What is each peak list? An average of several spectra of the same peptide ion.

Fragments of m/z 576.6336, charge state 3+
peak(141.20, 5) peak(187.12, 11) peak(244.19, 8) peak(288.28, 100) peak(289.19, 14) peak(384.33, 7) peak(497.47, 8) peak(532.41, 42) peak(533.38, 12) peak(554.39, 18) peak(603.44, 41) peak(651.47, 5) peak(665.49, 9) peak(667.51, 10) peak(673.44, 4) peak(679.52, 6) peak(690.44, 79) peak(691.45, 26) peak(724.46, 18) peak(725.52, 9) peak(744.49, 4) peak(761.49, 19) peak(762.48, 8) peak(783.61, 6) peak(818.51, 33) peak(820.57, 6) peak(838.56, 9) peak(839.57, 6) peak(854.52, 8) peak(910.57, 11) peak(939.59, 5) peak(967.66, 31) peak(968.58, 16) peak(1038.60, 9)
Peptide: LFVHGLGWGASAEDLR
Match probability: 99%
Calculated monoisotopic mass: 1726.8791 Da | Intensity explained: 85% | Cleavages seen: 10 of 15 | Residues the ladder does not order: L1-H4, E13-D14, L15-R16
Peak identities: 244.19 b2-NH3, 288.28 y2, 497.47 b4, 532.41 y4, 533.38 y4 isotope, 554.39 b5, 603.44 y5, 667.51 b6, 673.44 y6-NH3, 690.44 y6, 691.45 y6 isotope, 724.46 b7, 725.52 b7 isotope, 744.49 y7-NH3, 761.49 y7, 762.48 y7 isotope, 818.51 y8, 910.57 b8, 939.59 a9, 967.66 b9, 968.58 b9 isotope, 1038.60 b10

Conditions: Species of origin: Zea mays. The technique used to fragment the peptides was HCD. Fragments were measured at unit resolution, so match them within 0.5 m/z.